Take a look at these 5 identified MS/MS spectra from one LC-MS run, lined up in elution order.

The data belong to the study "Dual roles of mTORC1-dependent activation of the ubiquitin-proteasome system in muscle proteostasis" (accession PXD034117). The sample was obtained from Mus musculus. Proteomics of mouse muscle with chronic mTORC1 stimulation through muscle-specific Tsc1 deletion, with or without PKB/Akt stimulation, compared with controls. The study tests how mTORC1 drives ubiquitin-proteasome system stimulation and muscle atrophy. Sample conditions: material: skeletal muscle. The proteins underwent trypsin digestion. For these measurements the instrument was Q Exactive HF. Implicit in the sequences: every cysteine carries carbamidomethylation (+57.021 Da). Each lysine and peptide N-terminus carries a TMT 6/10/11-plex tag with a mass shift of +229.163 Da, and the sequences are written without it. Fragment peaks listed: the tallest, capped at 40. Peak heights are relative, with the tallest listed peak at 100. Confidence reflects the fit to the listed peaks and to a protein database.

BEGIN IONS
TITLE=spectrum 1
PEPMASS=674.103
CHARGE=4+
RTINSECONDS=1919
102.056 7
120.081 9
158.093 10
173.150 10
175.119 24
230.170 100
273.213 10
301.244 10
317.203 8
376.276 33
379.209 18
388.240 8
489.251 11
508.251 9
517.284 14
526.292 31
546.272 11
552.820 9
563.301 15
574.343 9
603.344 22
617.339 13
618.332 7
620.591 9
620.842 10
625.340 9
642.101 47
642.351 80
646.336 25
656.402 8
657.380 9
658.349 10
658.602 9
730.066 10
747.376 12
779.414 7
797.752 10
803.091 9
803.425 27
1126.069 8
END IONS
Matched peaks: y_1 +R 175.119 | y_3 +FG 379.209 | y_4 +E 508.251 | b_1 +S 317.203 | b_2 +A 388.240 | b_3 +E 517.284 | b_4 +T 618.332 | b_5 +E 747.376 | b_6 2+ +K 552.820 | b_7 2+ +E 617.339 | y_1-NH3 158.093 | imm. E 102.056 | imm. F 120.081 | intact tag 230.170
Putative IDs:
1) SAETEKEM[+15.9949]ATM[+15.9949]KEEFGR | 99%
Monoisotopic mass: 2692.3657 Da; Share of listed intensity explained: 36%; Cleavages seen: 10 of 16; Organism: Mus musculus; Precursor neutral mass: 2692.383 Da

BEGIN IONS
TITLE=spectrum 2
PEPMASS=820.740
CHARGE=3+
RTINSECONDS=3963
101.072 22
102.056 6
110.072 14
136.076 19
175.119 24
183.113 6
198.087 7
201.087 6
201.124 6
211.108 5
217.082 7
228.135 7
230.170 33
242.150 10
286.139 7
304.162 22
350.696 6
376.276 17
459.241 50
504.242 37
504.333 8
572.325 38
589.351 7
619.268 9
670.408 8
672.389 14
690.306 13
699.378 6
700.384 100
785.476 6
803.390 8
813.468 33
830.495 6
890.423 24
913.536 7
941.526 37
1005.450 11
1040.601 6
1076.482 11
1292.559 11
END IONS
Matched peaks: y_1 +R 175.119 | y_2 +E 304.162 | y_4 +AE 504.242 | y_5 +D 619.268 | y_6 +A 690.306 | y_7 +L 803.390 | y_8 +S 890.423 | y_9 +D 1005.450 | y_10 +A 1076.482 | y_12 +SE 1292.559 | b_2 +ND 459.241 | b_3 +L 572.325 | b_4 +Q 700.384 | b_5 +L 813.468 | b_6 +Q 941.526 | b_7 +V 1040.601 | a_4 672.389 | a_5 785.476 | a_6 913.536 | internal SL-H2O 183.113 | internal EA 201.087 | internal SL 201.124 | internal SE 217.082 | internal QV 228.135 | internal LQ 242.150 | imm. Q 101.072 | imm. E 102.056 | intact tag 230.170
Putative IDs:
1) NDLQLQVQSEADSLADAEER | 99%
Monoisotopic mass: 2459.1979 Da; Share of listed intensity explained: 84%; Cleavages seen: 16 of 19; Precursor neutral mass: 2459.198 Da

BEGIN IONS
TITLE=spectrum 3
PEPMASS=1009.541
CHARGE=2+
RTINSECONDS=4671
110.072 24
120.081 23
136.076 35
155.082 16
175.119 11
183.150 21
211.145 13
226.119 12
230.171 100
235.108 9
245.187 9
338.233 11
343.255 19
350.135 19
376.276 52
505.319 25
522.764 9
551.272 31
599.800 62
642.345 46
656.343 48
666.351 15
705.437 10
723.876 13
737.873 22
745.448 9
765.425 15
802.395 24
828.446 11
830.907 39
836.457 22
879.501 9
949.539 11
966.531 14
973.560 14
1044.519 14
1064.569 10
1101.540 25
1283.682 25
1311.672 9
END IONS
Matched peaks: y_2 +IL 245.187 | b_5 828.446 | b_7 +SE 1044.519 | b_8 +G 1101.540 | b_8 2+ 551.272 | b_9 2+ +P 599.800 | b_10 +I 1311.672 | b_10 2+ 656.343 | b_11 2+ +Y 737.873 | b_12 2+ +E 802.395 | b_13 2+ +G 830.907 | a_10 1283.682 | internal YEG 350.135 | imm. Y 136.076 | intact tag 230.171
Putative IDs:
1) RESPESEGPIYEGLIL | 95%
Monoisotopic mass: 2017.0571 Da; Share of listed intensity explained: 52%; Cleavages seen: 9 of 15; Organism: Mus musculus; Precursor neutral mass: 2017.067 Da

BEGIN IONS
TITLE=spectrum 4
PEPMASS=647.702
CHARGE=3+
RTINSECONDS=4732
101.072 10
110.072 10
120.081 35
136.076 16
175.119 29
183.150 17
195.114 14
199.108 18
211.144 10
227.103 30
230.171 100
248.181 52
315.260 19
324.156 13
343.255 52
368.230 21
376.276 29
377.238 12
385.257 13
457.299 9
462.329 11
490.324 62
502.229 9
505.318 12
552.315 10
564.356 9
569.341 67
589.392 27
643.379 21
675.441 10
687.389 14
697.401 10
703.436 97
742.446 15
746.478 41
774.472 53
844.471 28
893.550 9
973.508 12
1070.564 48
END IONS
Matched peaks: y_1 +R 175.119 | y_3 +PL 385.257 | y_5 +PS 569.341 | y_6 +Q 697.401 | y_7 +F 844.471 | y_8 +E 973.508 | y_9 +P 1070.564 | b_1 +L 343.255 | b_2 +F 490.324 | b_3 +V 589.392 | b_5 +GG 703.436 | b_6 +A 774.472 | y_3-NH3 368.230 | y_5-NH3 552.315 | a_1 315.260 | a_2 462.329 | a_5 675.441 | a_6 746.478 | internal PL-CO 183.150 | internal PP 195.114 | internal PE-CO 199.108 | internal PL 211.144 | internal PE 227.103 | internal PPE 324.156 | internal PEFQ 502.229 | imm. Q 101.072 | imm. F 120.081 | intact tag 230.171
Putative IDs:
1) LFVGGAPPEFQPSPLR | 99%
Monoisotopic mass: 1940.0723 Da; Share of listed intensity explained: 81%; Cleavages seen: 12 of 15; Organism: Mus musculus; Precursor neutral mass: 1940.084 Da

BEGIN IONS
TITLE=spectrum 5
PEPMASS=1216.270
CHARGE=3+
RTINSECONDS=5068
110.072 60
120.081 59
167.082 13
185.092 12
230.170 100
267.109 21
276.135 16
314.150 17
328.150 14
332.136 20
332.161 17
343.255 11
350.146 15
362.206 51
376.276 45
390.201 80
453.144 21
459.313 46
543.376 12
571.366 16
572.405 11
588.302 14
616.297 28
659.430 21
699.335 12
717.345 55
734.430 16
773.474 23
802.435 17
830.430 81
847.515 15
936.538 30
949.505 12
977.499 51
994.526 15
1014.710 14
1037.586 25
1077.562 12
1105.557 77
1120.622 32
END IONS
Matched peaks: y_1 +K 376.276 | b_1 +C 390.201 | b_3 +PE 616.297 | b_4 +T 717.345 | b_5 +L 830.430 | b_6 +F 977.499 | b_7 +Q 1105.557 | b_4-H2O 699.335 | a_1 362.206 | a_3 588.302 | a_5 802.435 | a_6 949.505 | a_7 1077.562 | internal PS-H2O 167.082 | internal PS 185.092 | internal HE 267.109 | internal FQ 276.135 | internal PSF-H2O 314.150 | internal PET 328.150 | internal PSF 332.161 | imm. H 110.072 | imm. F 120.081 | intact tag 230.170
Putative IDs:
1) CPETLFQPSFIGMESAGIHETTYNSIMK | 90%
Monoisotopic mass: 3645.7923 Da; Share of listed intensity explained: 72%; Cleavages seen: 7 of 27; Precursor neutral mass: 3645.788 Da